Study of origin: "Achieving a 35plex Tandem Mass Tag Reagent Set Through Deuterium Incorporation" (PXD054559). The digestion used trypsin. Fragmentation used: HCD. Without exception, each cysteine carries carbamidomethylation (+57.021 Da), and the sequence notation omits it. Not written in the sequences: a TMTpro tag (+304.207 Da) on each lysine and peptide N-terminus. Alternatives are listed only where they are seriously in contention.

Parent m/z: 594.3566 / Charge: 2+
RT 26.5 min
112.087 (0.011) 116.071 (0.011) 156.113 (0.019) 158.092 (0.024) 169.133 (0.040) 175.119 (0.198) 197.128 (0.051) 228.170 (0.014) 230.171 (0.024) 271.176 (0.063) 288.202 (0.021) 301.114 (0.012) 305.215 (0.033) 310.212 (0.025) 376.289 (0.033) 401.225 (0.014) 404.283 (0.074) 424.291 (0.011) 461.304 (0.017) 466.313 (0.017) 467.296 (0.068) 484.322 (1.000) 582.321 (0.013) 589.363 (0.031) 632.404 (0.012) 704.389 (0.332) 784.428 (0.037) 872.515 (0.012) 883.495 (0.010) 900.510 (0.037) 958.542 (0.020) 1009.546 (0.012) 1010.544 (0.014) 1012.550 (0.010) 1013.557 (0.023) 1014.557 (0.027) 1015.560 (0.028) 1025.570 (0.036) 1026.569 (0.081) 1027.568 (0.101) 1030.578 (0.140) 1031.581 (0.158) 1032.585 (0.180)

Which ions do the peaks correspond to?
175.12: y1 +R, 288.20: y2 +L, 484.32: y4 +PV, 784.43: y7 +GQD, 404.28: b1 +V, 461.30: b2 +G, 589.36: b3 +Q, 704.39: b4 +D, 900.51: b6 +PV, 158.09: y1-NH3, 271.18: y2-NH3, 466.31: y4-H2O, 467.30: y4-NH3, 582.32: y5-NH3, 376.29: a1, 872.52: a6, 169.13: PV-CO internal, 197.13: PV internal, 301.11: GQD internal, 310.21: PVL internal, 112.09: imm R-NH3, 305.22: intact tag

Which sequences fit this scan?
VGQDPVLR
Probability correct: 99%

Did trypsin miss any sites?
Zero.

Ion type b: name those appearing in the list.
b1, b2, b3, b4 and b6.

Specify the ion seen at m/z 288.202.
m/z 288.202 = y2; the last 2 residues (LR), charge 1+.

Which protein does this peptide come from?
Single-stranded DNA-binding protein, mitochondrial (SSBP1, Q04837), residues 39 to 46.